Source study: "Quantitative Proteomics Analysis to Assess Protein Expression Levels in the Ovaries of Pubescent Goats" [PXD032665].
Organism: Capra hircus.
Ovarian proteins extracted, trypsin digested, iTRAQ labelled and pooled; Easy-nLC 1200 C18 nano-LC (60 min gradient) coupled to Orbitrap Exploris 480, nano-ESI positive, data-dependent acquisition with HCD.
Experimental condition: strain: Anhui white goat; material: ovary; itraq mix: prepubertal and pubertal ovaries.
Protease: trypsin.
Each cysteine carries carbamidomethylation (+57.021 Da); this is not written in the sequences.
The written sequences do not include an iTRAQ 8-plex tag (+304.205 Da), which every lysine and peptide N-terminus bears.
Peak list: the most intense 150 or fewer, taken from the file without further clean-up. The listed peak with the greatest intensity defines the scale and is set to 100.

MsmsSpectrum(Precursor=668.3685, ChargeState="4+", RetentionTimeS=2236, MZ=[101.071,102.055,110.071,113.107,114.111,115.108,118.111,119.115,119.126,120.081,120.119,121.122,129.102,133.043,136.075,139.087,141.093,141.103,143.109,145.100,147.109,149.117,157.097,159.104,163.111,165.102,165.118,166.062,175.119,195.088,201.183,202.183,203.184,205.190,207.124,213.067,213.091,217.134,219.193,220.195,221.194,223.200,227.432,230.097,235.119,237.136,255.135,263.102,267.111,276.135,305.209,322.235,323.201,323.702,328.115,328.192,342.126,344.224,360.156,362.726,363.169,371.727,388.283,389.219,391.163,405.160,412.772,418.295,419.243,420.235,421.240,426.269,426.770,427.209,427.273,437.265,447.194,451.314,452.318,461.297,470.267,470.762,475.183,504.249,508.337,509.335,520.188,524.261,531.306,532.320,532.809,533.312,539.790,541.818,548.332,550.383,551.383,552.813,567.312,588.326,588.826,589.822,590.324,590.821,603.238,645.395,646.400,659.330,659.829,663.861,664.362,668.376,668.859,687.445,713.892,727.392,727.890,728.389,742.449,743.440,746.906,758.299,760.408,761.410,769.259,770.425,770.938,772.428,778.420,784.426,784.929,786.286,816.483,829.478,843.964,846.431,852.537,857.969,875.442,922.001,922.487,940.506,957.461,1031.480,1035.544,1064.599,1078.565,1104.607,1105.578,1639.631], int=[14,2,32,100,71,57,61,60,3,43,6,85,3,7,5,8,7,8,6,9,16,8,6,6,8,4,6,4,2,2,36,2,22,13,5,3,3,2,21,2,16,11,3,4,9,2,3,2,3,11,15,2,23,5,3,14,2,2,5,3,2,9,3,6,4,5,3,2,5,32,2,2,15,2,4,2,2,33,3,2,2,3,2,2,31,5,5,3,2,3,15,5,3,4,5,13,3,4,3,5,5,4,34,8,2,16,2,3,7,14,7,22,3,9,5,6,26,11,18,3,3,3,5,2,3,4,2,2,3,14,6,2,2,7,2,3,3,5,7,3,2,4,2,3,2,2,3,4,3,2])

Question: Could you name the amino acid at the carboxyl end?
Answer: K, that is, lysine.

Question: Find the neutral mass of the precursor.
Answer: 2669.445 Da = 4 × (m/z − 1.00728).

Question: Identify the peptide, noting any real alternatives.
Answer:
#1 DKPDNFQLFQSPHGK, probability 99%

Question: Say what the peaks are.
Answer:
mz,ion
101.071,immonium Q
110.071,immonium H
113.107,tag reporter
114.111,tag reporter
115.108,tag reporter
118.111,tag reporter
119.115,tag reporter
120.119,tag reporter
121.122,tag reporter
305.209,whole tag
323.201,y3++
323.702,y3++ 13C
371.727,y4++
389.219,int FQL
420.235,b1
421.240,b1 13C
426.770,b2++
427.273,b2++ 13C
451.314,y1
452.318,y1 13C
470.267,y6-H2O++
470.762,y6-NH3++
508.337,y2
509.335,y2 13C
532.809,b4++
533.312,b4++ 13C
552.813,y7++
645.395,y3
646.400,y3 13C
663.861,parent-H2O++++
727.392,b7++
742.449,y4
746.906,y10++
829.478,y5
852.537,b2
940.506,y6-NH3
1064.599,b4
1104.607,y7

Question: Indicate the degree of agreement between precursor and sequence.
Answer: Calculation gives m/z 668.3746, hence an error of -9.2 ppm.

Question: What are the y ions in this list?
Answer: y1, y2, y3, y4, y5, y7 and y10.

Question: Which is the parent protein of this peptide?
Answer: Serotransferrin (TF, Q29443, Bos taurus), residues 300 to 314; number of other genes with the same peptide: 3.

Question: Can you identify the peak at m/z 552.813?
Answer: Identity of m/z 552.813: y7++ - the last 7 residues (FQSPHGK), charge 2+.